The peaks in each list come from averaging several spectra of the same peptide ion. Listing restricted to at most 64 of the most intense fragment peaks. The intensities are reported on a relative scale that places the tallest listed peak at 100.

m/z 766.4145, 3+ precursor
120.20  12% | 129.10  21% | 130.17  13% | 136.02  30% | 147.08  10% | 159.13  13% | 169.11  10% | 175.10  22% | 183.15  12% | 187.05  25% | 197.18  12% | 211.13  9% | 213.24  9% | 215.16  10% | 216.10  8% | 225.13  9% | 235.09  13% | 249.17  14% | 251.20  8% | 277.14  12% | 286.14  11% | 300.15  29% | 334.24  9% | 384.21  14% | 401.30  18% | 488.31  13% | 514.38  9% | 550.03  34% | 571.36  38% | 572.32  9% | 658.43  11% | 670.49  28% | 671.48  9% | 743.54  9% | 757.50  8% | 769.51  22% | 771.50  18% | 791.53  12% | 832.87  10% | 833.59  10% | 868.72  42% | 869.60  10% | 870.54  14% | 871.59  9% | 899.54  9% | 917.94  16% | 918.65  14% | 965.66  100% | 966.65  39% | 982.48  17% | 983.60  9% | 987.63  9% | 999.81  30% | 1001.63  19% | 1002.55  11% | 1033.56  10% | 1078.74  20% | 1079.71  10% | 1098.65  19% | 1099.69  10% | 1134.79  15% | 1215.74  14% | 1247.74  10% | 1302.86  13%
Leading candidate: GEIYVAFNTSHLPVVVGLPER
Confidence: high
Molecular formula: C106H165N27O30
Theoretical neutral mass: 2296.2216 Da
Intensity explained: 56%
Protein match: Isoamylase SU1, chloroplastic (SU1, O22637)
Location: 710-730
Peak annotations: 120.20 is imm. F, 136.02 is imm. Y, 159.13 is a2, 169.11 is b2-H2O, 175.10 is y1, 187.05 is b2, 286.14 is y2-H2O or y5++, 300.15 is b3, 384.21 is y3-NH3, 401.30 is y3, 514.38 is y4, 571.36 is y5, 572.32 is y5 iso1, 670.49 is y6, 671.48 is y6 iso1, 769.51 is y7, 832.87 is y15++, 868.72 is y16++ or y8, 917.94 is y17++, 965.66 is y9, 966.65 is y9 iso1, 999.81 is y18++, 1078.74 is y10, 1079.71 is y10 iso1, 1215.74 is y11, 1302.86 is y12

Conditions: The sample was obtained from Zea mays. Peptides were fragmented with HCD. Fragments were measured at unit resolution, so match them within 0.5 m/z.